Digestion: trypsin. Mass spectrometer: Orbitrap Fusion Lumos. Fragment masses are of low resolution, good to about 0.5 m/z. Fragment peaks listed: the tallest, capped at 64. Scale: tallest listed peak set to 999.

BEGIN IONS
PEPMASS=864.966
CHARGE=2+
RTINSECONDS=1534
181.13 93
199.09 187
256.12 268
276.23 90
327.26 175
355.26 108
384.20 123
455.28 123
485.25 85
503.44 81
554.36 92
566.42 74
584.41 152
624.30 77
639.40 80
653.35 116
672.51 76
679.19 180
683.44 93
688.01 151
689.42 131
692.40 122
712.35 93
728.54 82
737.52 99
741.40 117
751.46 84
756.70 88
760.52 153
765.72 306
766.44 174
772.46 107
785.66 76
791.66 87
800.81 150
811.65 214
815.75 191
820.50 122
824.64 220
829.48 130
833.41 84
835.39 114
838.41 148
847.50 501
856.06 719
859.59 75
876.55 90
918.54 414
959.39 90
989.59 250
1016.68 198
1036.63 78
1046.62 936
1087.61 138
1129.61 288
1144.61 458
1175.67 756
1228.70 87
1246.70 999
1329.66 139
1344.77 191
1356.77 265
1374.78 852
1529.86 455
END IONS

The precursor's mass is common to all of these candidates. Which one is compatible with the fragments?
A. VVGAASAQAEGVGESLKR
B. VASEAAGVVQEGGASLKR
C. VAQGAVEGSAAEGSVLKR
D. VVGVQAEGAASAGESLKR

Answer: D
In terms of matched b and y ions, the counts are 9 for A, 3 for B, 3 for C and 21 for D.

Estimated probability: 0.99
What each peak is: b2-H2O (181.13) | b2 (199.09) | b3 (256.12) | a4 (327.26) | b4 (355.26) | a5 (455.28) | y4 (503.44) | b6 (554.36) | y13²⁺ (624.30) | y6-NH3 (672.51) | b7 (683.44) | y14²⁺ (688.01) | y6 (689.42) | y15-H2O²⁺ (728.54) | y15²⁺ (737.52) | y7 (760.52) | y16²⁺ (765.72) | y17²⁺ (815.75) | y8-H2O (829.48) | y8 (847.50) | prec-H2O²⁺ (856.06) | y9 (918.54) | y10 (989.59) | y11 (1046.62) | y12 (1175.67) | y13-H2O (1228.70) | y13 (1246.70) | y14-H2O (1356.77) | y14 (1374.78)